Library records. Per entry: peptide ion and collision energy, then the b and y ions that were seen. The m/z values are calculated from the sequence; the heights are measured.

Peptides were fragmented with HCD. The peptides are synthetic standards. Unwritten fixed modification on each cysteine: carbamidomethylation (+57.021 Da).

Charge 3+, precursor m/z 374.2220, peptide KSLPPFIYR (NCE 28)
175.119 [21.0] [y1+]
213.639 [4.0] [b4++]
226.137 [3.0] [y3++]
262.166 [2.0] [b5++]
329.218 [42.0] [b3+]
338.182 [56.0] [y2+]
348.197 [3.0] [y5++]
396.724 [5.0] [y6++]
426.271 [70.0] [b4+]
451.266 [100.0] [y3+]
453.266 [3.0] [y7++]
523.324 [12.0] [b5+]
598.335 [62.0] [y4+]
670.392 [16.0] [b6+]
695.388 [27.0] [y5+]

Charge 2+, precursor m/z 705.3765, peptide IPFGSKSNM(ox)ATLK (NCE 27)
147.113 [5.0] [y1+]
211.144 [6.0] [b2+]
260.197 [5.0] [y2+]
358.213 [2.0] [b3+]
361.245 [3.0] [y3+]
502.266 [2.0] [b5+]
526.774 [2.0] [y10++]
575.782 [3.0] [b11++]
600.308 [16.0] [y11++]
630.361 [4.0] [b6+]
632.324 [3.0] [b12++]
648.834 [100.0] [y12++]
780.392 [7.0] [y7+]
908.487 [4.0] [y8+]
995.519 [2.0] [y9+]
1049.508 [1.0] [b10+]
1052.541 [9.0] [y10+]
1150.556 [4.0] [b11+]
1199.609 [12.0] [y11+]
1263.640 [2.0] [b12+]

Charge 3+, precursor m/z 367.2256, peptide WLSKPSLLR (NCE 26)
175.119 [5.0] [y1+]
288.203 [10.0] [y2+]
293.190 [17.0] [y5++]
357.237 [12.0] [y6++]
400.753 [9.0] [y7++]
401.287 [5.0] [y3+]
457.295 [24.0] [y8++]
488.319 [15.0] [y4+]
585.372 [100.0] [y5+]
713.467 [4.0] [y6+]
800.499 [4.0] [y7+]

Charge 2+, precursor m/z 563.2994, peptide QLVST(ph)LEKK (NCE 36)
147.113 [100.0] [y1+]
242.150 [36.0] [b2+]
275.208 [81.0] [y2+]
341.218 [19.0] [b3+]
404.250 [31.0] [y3+]
517.334 [31.0] [y4+]
785.380 [16.0] [y6+]
884.449 [23.0] [y7+]